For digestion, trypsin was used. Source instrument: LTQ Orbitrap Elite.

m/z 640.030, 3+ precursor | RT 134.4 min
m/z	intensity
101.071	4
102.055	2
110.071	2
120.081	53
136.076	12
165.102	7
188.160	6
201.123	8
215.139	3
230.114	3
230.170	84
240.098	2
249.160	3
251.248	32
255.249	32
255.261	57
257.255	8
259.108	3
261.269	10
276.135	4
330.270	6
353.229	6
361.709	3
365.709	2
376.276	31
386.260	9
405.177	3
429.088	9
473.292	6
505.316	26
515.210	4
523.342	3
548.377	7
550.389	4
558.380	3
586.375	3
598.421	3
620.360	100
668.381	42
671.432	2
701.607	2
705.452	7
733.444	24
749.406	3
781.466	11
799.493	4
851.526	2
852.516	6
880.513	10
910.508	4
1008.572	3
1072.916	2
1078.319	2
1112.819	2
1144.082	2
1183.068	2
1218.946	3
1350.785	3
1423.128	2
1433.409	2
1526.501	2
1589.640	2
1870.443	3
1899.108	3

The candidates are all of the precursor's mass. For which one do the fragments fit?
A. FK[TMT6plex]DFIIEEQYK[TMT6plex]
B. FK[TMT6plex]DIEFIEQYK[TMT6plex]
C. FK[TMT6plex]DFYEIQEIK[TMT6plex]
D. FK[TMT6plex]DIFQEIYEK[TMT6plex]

Choose D, FK[TMT6plex]DIFQEIYEK[TMT6plex].

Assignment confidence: 0.99
Fragment annotation:
- imm. Q, 101.071
- imm. E, 102.055
- imm. F, 120.081
- imm. Y, 136.076
- whole tag, 230.170
- internal FQ, 276.135
- y1, 376.276
- internal FQE, 405.177
- internal K[TMT6plex]D, 473.292
- y2, 505.316
- internal K[TMT6plex]DI, 586.375
- b3, 620.360
- y3, 668.381
- a4, 705.452
- b4, 733.444
- y4, 781.466
- a5, 852.516
- b5, 880.513
- y5, 910.508
- b6, 1008.572